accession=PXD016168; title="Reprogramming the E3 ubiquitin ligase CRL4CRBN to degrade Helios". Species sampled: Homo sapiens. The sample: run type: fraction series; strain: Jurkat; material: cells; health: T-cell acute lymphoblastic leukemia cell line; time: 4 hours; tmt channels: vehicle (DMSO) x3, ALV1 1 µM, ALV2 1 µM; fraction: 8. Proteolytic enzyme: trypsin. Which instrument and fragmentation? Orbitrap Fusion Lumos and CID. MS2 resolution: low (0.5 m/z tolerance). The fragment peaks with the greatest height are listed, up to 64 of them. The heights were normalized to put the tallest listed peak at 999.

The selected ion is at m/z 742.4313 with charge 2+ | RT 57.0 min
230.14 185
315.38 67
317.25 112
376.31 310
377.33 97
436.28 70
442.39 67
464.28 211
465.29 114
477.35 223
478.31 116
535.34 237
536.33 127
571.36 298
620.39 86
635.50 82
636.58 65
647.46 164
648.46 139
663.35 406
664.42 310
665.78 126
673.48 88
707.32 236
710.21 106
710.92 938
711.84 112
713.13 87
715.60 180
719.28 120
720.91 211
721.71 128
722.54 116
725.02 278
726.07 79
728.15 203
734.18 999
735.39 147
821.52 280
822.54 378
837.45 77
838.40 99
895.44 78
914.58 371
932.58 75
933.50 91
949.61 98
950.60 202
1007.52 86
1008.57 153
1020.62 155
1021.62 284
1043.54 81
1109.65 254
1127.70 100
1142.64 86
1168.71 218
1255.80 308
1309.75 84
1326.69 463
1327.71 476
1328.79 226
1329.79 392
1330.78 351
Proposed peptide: [TMT6plex]-SFAQSSGLTK[TMT6plex] - 98%
Monoisotopic mass: 1482.8448 Da; Matched intensity: 20%; Cleavages seen: 7 of 9; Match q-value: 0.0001; Protein match: Zinc finger protein with KRAB and SCAN domains 4 (ZKSCAN4, Q969J2); Protein positions: 328-337; Species: Homo sapiens; Order not shown by the fragments: G7-L8
Explained peaks: 317.25: b1, 376.31: y1, 377.33: y1 iso1, 436.28: a2, 464.28: b2, 477.35: y2, 535.34: b3, 647.46: y4, 663.35: b4, 821.52: y6, 837.45: b6, 932.58: y7-NH3, 949.61: y7, 1007.52: b8, 1020.62: y8